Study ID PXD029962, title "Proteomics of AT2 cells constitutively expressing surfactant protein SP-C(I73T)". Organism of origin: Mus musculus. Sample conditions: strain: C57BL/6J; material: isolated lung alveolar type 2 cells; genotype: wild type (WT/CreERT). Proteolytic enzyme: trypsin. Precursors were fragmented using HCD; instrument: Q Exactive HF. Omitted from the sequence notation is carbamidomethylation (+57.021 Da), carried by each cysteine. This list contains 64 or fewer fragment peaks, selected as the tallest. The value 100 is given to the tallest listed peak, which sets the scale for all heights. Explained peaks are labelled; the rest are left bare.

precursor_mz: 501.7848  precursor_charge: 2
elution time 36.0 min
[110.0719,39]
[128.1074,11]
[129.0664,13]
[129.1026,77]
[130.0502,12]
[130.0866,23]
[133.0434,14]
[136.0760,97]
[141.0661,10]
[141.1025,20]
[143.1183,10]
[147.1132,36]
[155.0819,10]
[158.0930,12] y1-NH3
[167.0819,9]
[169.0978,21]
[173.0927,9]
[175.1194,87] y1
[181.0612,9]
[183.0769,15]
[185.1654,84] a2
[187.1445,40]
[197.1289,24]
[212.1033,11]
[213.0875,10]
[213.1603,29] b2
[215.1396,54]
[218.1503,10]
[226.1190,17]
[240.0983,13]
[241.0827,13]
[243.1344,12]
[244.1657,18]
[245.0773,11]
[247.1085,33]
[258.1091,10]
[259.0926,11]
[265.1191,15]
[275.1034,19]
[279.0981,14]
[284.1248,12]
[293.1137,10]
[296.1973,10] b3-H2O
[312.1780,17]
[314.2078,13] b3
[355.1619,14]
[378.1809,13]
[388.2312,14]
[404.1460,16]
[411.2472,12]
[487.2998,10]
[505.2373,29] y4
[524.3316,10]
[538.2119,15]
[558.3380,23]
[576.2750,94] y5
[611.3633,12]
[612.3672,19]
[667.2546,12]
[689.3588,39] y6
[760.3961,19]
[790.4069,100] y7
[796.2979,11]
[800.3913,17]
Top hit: VLTLASNER (very high)
Mods: none
Calculated mass: 1001.5506 Da
Intensity explained: 33%
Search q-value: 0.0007
Measured neutral mass: 1001.555 Da
Stretches of unproven order: V1-L2, S6-E8